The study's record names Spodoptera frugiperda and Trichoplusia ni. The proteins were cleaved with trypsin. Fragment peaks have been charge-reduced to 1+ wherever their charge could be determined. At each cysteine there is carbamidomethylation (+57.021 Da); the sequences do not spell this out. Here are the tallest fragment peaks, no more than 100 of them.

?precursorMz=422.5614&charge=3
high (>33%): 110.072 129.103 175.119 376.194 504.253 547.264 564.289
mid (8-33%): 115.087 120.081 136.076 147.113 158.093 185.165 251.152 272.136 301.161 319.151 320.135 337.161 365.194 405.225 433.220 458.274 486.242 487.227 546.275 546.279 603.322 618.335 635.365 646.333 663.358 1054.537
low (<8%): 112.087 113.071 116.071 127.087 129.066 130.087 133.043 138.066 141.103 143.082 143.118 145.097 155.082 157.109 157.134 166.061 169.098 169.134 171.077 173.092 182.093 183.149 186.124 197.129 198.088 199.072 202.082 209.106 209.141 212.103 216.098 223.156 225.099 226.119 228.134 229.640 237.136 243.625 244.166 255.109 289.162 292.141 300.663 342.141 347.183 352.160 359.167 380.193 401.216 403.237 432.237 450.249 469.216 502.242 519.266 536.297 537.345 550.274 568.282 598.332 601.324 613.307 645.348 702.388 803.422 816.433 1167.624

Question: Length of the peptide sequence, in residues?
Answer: Number of residues: 11.

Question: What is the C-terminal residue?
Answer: R, that is, arginine.

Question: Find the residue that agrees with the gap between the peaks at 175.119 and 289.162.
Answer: That is a gap of 114.043, so it matches asparagine (N) (residue mass 114.043).

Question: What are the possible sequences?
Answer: QAHINVVQSNR
Probability: 99%

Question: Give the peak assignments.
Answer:
  504.25 y4
  110.07 imm(H)
  175.12 y1
  564.29 b5
  376.19 y3
  547.26 b5-NH3
  487.23 y4-NH3
  663.36 b6
  603.32 y5
  646.33 b6-NH3
  320.14 b3-NH3
  337.16 b3
  486.24 y4-H2O
  635.37 a6
  433.22 b4-NH3
  158.09 y1-NH3
  319.15 b3-H2O
  546.28 b10(2+)
  272.14 y2-NH3
  251.15 HI internal
  365.19 HIN internal
  450.25 b4
  112.09 imm(R-NH3)
  359.17 y3-NH3
  243.63 y4-H2O(2+)
  289.16 y2
  209.11 AH internal
  645.35 b6-H2O
  228.13 IN internal
  223.16 HI-CO internal
  198.09 QS-H2O internal
  536.30 a5
  432.24 b4-H2O
  816.43 y7
  702.39 y6
  202.08 SN internal
  182.09 b2-H2O
  216.10 QS internal
  157.11 y1-H2O

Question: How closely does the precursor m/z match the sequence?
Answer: The theoretical value, m/z 422.5618, yields a relative error of -1.0 ppm.

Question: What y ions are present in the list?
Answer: y1, y2, y3, y4, y5, y6 and y7.

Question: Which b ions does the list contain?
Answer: b3, b4, b5, b6 and b10.

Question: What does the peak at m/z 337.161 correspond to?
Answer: m/z 337.161 is assigned as b3, that is, the first 3 residues (QAH), charge 1+.